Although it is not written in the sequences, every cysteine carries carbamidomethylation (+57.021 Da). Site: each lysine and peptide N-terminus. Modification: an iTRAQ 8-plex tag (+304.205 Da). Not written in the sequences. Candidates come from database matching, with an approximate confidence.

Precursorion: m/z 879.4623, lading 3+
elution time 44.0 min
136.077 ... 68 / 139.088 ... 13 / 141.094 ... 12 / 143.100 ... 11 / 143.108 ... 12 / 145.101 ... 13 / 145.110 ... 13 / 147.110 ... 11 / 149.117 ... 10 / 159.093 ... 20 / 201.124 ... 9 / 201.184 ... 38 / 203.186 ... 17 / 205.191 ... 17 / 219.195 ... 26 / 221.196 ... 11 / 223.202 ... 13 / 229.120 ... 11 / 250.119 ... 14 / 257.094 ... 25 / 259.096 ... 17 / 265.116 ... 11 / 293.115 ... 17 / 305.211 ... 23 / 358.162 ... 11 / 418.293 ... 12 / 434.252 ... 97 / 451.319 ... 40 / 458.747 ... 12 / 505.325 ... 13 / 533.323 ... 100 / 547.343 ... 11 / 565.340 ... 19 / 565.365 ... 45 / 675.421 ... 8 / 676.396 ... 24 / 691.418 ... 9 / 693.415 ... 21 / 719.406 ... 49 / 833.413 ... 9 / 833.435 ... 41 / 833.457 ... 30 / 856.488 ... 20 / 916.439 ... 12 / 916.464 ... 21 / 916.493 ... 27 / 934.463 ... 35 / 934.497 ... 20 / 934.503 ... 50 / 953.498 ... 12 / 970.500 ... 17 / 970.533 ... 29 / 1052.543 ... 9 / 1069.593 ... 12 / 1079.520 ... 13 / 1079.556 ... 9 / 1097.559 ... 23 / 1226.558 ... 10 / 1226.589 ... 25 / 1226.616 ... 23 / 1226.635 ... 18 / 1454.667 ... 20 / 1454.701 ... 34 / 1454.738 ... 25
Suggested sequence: EVWNTYELDLVNYQNK
How sure: very strong
Could also be: none close
Modifications: only the fixed ones | Calculated mass: 2635.3743 Da | Explained intensity: 56% | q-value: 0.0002 | Observed mass: 2635.365 Da | Residues whose order the peaks leave open: L8-D9
Fragment assignments:
136.077 ... 68 <immonium Y> / 139.088 ... 13 <?> / 141.094 ... 12 <?> / 143.100 ... 11 <?> / 143.108 ... 12 <?> / 145.101 ... 13 <?> / 145.110 ... 13 <?> / 147.110 ... 11 <?> / 149.117 ... 10 <?> / 159.093 ... 20 <immonium W> / 201.124 ... 9 <int. LD-CO> / 201.184 ... 38 <?> / 203.186 ... 17 <?> / 205.191 ... 17 <?> / 219.195 ... 26 <?> / 221.196 ... 11 <?> / 223.202 ... 13 <?> / 229.120 ... 11 <int. LD> / 250.119 ... 14 <?> / 257.094 ... 25 <?> / 259.096 ... 17 <?> / 265.116 ... 11 <?> / 293.115 ... 17 <int. YE> / 305.211 ... 23 <cleaved tag> / 358.162 ... 11 <int. ELD> / 418.293 ... 12 <?> / 434.252 ... 97 <b1> / 451.319 ... 40 <y1> / 458.747 ... 12 <?> / 505.325 ... 13 <a2> / 533.323 ... 100 <b2> / 547.343 ... 11 <?> / 565.340 ... 19 <?> / 565.365 ... 45 <y2> / 675.421 ... 8 <?> / 676.396 ... 24 <y3-NH3> / 691.418 ... 9 <a3> / 693.415 ... 21 <y3> / 719.406 ... 49 <b3> / 833.413 ... 9 <?> / 833.435 ... 41 <?> / 833.457 ... 30 <b4> / 856.488 ... 20 <y4> / 916.439 ... 12 <?> / 916.464 ... 21 <?> / 916.493 ... 27 <b5-H2O> / 934.463 ... 35 <?> / 934.497 ... 20 <b5> / 934.503 ... 50 <?> / 953.498 ... 12 <y5-NH3> / 970.500 ... 17 <?> / 970.533 ... 29 <y5> / 1052.543 ... 9 <y14(2+)> / 1069.593 ... 12 <y6> / 1079.520 ... 13 <?> / 1079.556 ... 9 <b6-H2O> / 1097.559 ... 23 <b6> / 1226.558 ... 10 <?> / 1226.589 ... 25 <b7> / 1226.616 ... 23 <?> / 1226.635 ... 18 <?> / 1454.667 ... 20 <?> / 1454.701 ... 34 <b9> / 1454.738 ... 25 <?>

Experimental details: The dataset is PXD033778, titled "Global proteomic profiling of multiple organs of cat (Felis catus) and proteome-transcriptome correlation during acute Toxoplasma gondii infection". This one is from Felis catus. Sample details: time: 7 days post-infection. The proteins had been digested by trypsin. The instrument used was TripleTOF 5600.